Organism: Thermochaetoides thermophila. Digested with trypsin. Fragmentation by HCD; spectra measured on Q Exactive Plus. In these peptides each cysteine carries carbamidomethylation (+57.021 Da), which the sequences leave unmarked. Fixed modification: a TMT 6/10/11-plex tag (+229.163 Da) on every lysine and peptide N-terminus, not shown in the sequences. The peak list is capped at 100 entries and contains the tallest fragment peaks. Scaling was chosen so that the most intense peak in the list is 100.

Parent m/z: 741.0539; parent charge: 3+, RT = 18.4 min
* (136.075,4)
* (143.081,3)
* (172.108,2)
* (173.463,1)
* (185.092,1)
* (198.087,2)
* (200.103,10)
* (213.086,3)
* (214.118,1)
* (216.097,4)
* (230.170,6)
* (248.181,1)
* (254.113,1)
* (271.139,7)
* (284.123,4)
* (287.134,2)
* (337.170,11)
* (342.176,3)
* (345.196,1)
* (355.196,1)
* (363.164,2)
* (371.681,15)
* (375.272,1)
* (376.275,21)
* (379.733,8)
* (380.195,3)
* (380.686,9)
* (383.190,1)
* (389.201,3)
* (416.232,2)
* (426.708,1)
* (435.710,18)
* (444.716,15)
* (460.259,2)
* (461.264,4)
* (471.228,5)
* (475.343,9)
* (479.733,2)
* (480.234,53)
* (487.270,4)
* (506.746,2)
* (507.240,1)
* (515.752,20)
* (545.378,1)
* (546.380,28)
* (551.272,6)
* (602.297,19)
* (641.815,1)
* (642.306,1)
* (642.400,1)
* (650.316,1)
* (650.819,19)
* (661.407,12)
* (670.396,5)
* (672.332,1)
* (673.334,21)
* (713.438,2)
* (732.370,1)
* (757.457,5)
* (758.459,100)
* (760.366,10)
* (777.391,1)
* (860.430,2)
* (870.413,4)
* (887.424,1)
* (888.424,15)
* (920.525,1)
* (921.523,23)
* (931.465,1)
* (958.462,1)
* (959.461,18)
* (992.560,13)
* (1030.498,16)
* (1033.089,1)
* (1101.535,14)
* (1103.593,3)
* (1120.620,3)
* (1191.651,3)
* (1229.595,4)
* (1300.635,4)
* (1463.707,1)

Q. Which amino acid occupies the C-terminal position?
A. K, lysine.

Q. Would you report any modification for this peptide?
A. No, none to report.

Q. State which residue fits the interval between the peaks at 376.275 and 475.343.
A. The step is 99.068; valine (V) has residue mass 99.068 and matches it.

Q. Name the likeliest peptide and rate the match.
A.
- DAADASQAAAQAYPDAVK, probability 99%

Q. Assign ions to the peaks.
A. 376.275 is y1, 475.343 is y2, 546.380 is y3, 661.407 is y4, 758.459 is y5, 379.733 is y5++, 921.523 is y6, 461.264 is y6++, 992.560 is y7, 1120.620 is y8, 1191.651 is y9, 345.196 is b1, 416.232 is b2, 487.270 is b3, 602.297 is b4, 673.334 is b5, 760.366 is b6, 888.424 is b7, 959.461 is b8, 1030.498 is b9, 1101.535 is b10, 1229.595 is b11, 1300.635 is b12, 1103.593 is y8-NH3, 870.413 is b7-H2O, 732.370 is a6, 860.430 is a7, 931.465 is a8, 143.081 is int(AA), 172.108 is int(QA-CO), 185.092 is int(PD-CO), 198.087 is int(SQ-H2O), 200.103 is int(QA), 213.086 is int(PD), 214.118 is int(AAA), 216.097 is int(SQ), 271.139 is int(QAA), 284.123 is int(PDA), 287.134 is int(ASQ), 342.176 is int(QAAA), 363.164 is int(QAY), 383.190 is int(PDAV), 136.075 is immonium Y, 230.170 is cleaved tag